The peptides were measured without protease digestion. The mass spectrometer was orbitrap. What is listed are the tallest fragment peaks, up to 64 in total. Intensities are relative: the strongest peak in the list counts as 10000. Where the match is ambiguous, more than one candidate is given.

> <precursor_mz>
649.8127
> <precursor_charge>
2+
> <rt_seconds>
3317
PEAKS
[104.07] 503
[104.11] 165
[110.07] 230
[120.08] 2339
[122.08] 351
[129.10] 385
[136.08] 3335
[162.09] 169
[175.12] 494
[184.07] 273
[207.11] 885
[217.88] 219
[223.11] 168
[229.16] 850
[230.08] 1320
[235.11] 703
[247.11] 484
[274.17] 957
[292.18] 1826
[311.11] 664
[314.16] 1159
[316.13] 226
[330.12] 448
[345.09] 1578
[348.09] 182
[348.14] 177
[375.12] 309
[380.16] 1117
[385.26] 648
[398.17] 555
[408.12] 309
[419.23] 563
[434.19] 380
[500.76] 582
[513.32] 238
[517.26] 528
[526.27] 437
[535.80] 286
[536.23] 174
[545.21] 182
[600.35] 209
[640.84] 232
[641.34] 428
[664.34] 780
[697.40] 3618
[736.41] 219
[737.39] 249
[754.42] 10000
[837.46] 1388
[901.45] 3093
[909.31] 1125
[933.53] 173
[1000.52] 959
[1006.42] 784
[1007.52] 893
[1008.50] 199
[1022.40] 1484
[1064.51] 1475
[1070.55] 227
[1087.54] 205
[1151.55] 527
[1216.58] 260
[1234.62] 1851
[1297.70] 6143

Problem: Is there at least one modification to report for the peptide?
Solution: Yes, the peptide carries oxidation on M4.

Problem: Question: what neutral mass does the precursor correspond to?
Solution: By the relation M = (m/z − 1.00728) × 2, M is 1297.611 Da.

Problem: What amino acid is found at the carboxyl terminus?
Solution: L/I (leucine or isoleucine).

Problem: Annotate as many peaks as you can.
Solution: 229.16 y2, 385.26 y3, 513.32 y4, 600.35 y5, 697.40 y6, 754.42 y7, 901.45 y8, 1064.51 y9, 1151.55 y10, 235.11 b2, 398.17 b3, 545.21 b4, 736.41 y7-H2O, 737.39 y7-NH3, 837.46 y8-CH4SO, 1000.52 y9-CH4SO, 380.16 b3-H2O, 207.11 a2, 311.11 YM[Oxidation] internal, 120.08 imm. F, 136.08 imm. Y

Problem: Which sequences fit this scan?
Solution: FSYM[Oxidation]GPSQRPL
Est. probability: 99%

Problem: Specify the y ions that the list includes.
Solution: y2, y3, y4, y5, y6, y7, y8, y9 and y10.

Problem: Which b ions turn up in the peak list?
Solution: b2, b3 and b4.

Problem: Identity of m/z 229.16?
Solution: mz=229.16; ion=y2; description=the last 2 residues (PL), charge 1+